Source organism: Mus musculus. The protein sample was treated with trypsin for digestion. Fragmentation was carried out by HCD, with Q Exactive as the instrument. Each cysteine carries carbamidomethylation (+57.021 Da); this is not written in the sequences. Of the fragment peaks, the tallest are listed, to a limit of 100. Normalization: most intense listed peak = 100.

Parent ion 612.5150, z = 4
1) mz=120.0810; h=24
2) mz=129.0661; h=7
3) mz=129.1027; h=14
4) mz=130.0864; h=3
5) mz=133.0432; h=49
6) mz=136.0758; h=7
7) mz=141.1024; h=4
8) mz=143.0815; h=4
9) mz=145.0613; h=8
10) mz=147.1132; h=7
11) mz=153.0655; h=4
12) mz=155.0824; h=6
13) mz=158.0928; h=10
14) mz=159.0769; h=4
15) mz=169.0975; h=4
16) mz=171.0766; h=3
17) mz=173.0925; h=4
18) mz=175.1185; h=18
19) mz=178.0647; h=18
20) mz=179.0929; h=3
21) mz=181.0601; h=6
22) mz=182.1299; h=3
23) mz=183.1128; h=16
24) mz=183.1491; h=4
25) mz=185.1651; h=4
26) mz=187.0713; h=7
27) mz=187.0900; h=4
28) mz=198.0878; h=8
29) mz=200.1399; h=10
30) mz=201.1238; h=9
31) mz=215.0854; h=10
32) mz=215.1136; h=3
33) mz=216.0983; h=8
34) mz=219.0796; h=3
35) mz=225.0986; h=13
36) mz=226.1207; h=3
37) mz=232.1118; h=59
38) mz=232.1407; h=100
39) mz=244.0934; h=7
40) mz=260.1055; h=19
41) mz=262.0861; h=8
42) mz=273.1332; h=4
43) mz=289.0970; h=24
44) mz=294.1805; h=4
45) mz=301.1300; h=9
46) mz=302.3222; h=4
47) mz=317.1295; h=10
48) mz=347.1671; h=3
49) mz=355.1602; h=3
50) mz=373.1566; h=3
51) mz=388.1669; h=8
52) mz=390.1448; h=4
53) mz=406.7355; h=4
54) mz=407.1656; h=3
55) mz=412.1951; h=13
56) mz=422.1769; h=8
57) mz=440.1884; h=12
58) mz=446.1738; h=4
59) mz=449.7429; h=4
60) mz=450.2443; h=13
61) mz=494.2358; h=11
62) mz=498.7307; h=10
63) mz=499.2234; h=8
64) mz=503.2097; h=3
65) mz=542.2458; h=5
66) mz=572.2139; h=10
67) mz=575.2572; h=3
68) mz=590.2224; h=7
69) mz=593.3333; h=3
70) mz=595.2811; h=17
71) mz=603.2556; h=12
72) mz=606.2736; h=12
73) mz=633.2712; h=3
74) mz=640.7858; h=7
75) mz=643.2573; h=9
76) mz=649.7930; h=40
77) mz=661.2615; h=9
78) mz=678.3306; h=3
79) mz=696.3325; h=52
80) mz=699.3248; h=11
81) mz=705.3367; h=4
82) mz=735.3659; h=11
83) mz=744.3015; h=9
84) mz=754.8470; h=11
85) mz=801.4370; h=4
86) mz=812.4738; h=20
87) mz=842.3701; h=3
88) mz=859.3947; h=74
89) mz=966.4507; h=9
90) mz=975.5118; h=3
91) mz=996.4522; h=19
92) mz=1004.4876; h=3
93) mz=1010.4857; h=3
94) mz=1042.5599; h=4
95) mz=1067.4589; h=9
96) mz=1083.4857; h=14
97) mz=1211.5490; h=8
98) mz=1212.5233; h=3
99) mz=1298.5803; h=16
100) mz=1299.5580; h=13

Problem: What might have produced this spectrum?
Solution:
* CVGEGSATCQVSGASHYTTFDGR (secure, 99%)

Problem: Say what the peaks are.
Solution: {"175.1185": "y1", "232.1407": "y2", "347.1671": "y3", "494.2358": "y4", "595.2811": "y5", "696.3325": "y6", "859.3947": "y7", "996.4522": "y8", "498.7307": "y8(2+)", "1083.4857": "y9", "542.2458": "y9(2+)", "1211.5490": "y11", "606.2736": "y11(2+)", "1298.5803": "y12", "649.7930": "y12(2+)", "699.3248": "y13(2+)", "260.1055": "b2", "317.1295": "b3", "446.1738": "b4", "590.2224": "b6", "661.2615": "b7", "158.0928": "y1-17", "215.1136": "y2-17", "842.3701": "y7-17", "640.7858": "y12-18(2+)", "754.8470": "y14-17(2+)", "572.2139": "b6-18", "643.2573": "b7-18", "744.3015": "b8-18", "133.0432": "a1", "232.1118": "a2", "129.0661": "int(GA)", "145.0613": "int(GS)", "155.0824": "int(AT-18)", "159.0769": "int(SA)", "173.0925": "int(AT)", "187.0713": "int(GE)", "198.0878": "int(GSA-18)", "216.0983": "int(GSA)", "225.0986": "int(SH)", "244.0934": "int(GEG)", "262.0861": "int(TC)", "273.1332": "int(HY-28)", "289.0970": "int(CQ)", "301.1300": "int(HY)", "388.1669": "int(CQV)", "390.1448": "int(TCQ)", "120.0810": "F immonium", "136.0758": "Y immonium"}

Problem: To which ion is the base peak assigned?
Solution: You are looking at y2 at m/z 232.1407, which corresponds to the last 2 residues (GR), charge 1+.

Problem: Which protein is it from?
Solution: Mucin-2 (Fcgbpl1, E9PVG8), residues 826 to 848.

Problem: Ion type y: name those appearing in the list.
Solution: y1, y2, y3, y4, y5, y6, y7, y8, y9, y11, y12 and y13.